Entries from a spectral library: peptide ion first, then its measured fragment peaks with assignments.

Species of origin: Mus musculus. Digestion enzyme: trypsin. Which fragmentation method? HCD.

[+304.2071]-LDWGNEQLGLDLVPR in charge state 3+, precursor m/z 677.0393
120.081 471
136.076 176
155.163 111
156.166 124
159.092 129 W immonium
160.179 180
183.149 186
215.066 212
232.093 107
244.093 288
272.172 226 y2
305.214 130 whole tag
325.187 111
343.125 585
414.162 999
451.320 530
479.352 585
484.324 162 y4
527.247 138
533.325 229 b2
548.374 376
592.436 566
596.268 115
599.352 177 y5
623.329 233
719.405 156 b3
732.422 120
735.379 97
739.503 344
764.446 252
769.456 643 y7
776.427 256 b4
797.464 140
826.536 710
833.441 114
882.541 208 y8
890.470 205 b5
939.618 238
1010.599 95 y9
1019.516 134 b6
Certainty: firm, 99%

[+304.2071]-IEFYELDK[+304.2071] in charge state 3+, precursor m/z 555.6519
120.081 321 F immonium
136.076 999 Y immonium
175.119 30
197.129 45
201.123 28 internal LD-CO
215.139 38
229.118 38 internal LD
230.170 37
265.119 34 internal YE-CO
283.144 27
293.113 98 internal YE
305.214 69 whole tag
388.288 45
390.304 33 a1
418.299 120 b1
451.320 527 y1
547.341 328 b2
564.404 56
565.344 33
566.347 779 y2
580.362 30
642.357 61
662.368 30
666.415 82 a3
679.431 322 y3
693.407 38
694.410 798 b3
743.426 26
790.463 57 y4-H2O
799.380 100
800.383 108
808.475 97 y4
809.430 36
829.479 60 a4
857.473 339 b4
922.521 28
946.447 28
947.451 70
958.521 45 a5
986.516 474 b5
Certainty: firm, 99%

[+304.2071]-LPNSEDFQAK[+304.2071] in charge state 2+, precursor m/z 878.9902
230.170 277
232.177 94
233.180 98
305.214 429 whole tag
348.257 97
376.252 300
390.304 315 a1
418.299 999 b1
451.321 634 y1
522.358 197 y2
543.207 80 internal PNSED
564.403 93
609.390 170
635.441 109
653.356 95
797.487 262 y4
846.983 77
869.960 177
908.560 89
912.512 107 y5
932.492 81
960.493 203 b6
1041.551 72 y6
1068.588 127
1107.568 77 b7
1148.546 231
1193.561 100
1306.656 189 b9
1339.683 902 y9
1381.715 283
1452.756 73
1524.786 116
1527.802 87
1581.813 80
1584.803 73
1594.825 237
1595.827 637
1596.831 772
1599.836 366
1601.843 496
Certainty: firm, 99%

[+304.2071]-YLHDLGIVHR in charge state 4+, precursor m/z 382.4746
136.076 128 Y immonium
143.118 64
156.077 62
156.593 220 y2++
157.108 65 y1-H2O
158.092 83 y1-NH3
166.061 51
175.119 722 y1
201.123 221 internal DL-CO
206.127 144 y3++
229.118 42 internal DL
237.135 101 internal VH
252.146 65
253.093 199 internal HD
277.141 61
278.125 48
286.140 48 internal DLG
294.167 95 y2-H2O
295.152 124 y2-NH3
305.215 120 whole tag
312.178 790 y2
359.714 211 b3++
366.178 59 internal LHD
394.220 53 y3-NH3
411.247 557 y3
416.726 45
417.228 999 b4++
423.199 91 internal HDLG
440.284 165 a1
459.773 105
468.278 612 b1
473.769 184 b5++
502.281 546 b6++
524.331 75 y4
536.283 47
553.368 67 a2
580.361 47
581.360 788 b2
694.436 135 y6
809.463 156 y7
Certainty: firm, 99%

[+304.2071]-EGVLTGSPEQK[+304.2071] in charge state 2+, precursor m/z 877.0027
176.987 41
179.170 33
230.170 41
232.177 66
233.180 120
305.214 97 whole tag
388.288 37
406.262 37 a1
434.257 206 b1
451.320 193 y1
491.278 134 b2
562.352 164 a3
579.379 118 y2
590.347 335 b3
645.339 47
703.431 275 b4
786.467 42 b5-H2O
804.478 181 b5
805.474 591 y4
861.500 109 b6
867.998 175 precursor-H2O++
892.506 110 y5
920.537 72 a7
930.522 70 b7-H2O
948.532 312 b7
1050.574 255 y7
1163.659 197 y8
1174.628 102 b9
1262.731 32 y9
1302.688 106 b10
1319.751 162 y10
1448.794 67
1520.829 86
1523.840 32
1573.857 49
1574.852 119
1591.866 619
1592.866 999
1595.877 126
1597.883 78
Certainty: firm, 99%

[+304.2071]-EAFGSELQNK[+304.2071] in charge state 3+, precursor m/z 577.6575
120.081 231 F immonium
184.108 303
199.071 98
212.103 130
242.150 80 internal LQ
260.140 75
305.214 128 whole tag
338.209 115
380.182 64
388.288 124
389.706 53
434.257 98 b1
451.320 630 y1
454.228 91
505.294 249 b2
508.342 102
545.816 81
547.348 74
547.794 127
548.338 87 y2-NH3
550.388 70
565.363 727 y2
622.385 88
652.362 194 b3
676.395 308 y3-NH3
693.421 327 y3
694.410 111
709.384 315 b4
714.454 56
778.405 227 b5-H2O
796.416 208 b5
829.481 57
867.491 51
897.462 103 a6
907.449 98 b6-H2O
909.499 52
925.458 999 b6
941.563 69
942.565 258
1038.543 203 b7
Certainty: firm, 99%